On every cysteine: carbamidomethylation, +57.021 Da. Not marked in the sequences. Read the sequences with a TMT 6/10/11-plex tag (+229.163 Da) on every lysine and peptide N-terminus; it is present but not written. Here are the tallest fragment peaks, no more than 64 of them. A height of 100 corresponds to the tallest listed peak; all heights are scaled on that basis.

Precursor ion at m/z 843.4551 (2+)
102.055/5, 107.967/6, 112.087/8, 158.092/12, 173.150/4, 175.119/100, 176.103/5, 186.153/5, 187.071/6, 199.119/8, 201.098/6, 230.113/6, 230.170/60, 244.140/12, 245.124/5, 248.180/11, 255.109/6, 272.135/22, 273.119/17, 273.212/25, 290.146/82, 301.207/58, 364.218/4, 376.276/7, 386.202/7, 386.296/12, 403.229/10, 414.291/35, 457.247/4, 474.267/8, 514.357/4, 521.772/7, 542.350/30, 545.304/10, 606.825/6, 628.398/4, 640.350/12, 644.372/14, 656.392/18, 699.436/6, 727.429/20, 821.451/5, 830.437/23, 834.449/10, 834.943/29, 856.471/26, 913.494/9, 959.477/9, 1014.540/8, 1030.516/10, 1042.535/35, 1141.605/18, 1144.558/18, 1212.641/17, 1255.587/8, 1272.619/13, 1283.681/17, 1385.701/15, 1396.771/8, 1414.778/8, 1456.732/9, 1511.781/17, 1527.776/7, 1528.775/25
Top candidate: ALQNAEGEVAALN(deam)R
Estimated confidence: 99%
Elemental formula: C68[13C]4H121N20[15N]O25
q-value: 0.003
Protein: Tropomyosin (A4URH3)
Protein positions: 77-90
Annotated peaks:
ion	m/z
E immonium	102.055
R-NH3 immonium	112.087
y1-NH3+	158.092
y1+	175.119
internal EG	187.071
tag ion	230.170
y2-H2O+	272.135
y2-NH3+	273.119
a1+	273.212
y2+	290.146
b1+	301.207
y3-NH3+	386.202
a2+	386.296
y3+	403.229
b2+	414.291
y4+	474.267
a3+	514.357
b3+	542.350
y5+	545.304
a4+	628.398
y6+	644.372
b4+	656.392
a5+	699.436
b5+	727.429
y8+	830.437
precursor-H2O++	834.449
precursor-NH3++	834.943
b6+	856.471
b7+	913.494
y9+	959.477
a8+	1014.540
y10+	1030.516
b8+	1042.535
b9+	1141.605
y11+	1144.558
b10+	1212.641
y12-NH3+	1255.587
y12+	1272.619
b11+	1283.681
y13+	1385.701
b12+	1396.771
b13+	1511.781

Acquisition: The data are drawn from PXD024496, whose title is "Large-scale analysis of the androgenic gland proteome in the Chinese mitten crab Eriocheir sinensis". Biological source: Eriocheir sinensis. Experimental condition: material: androgenic gland. Digest: trypsin. Run on Q Exactive HF, fragmented with HCD.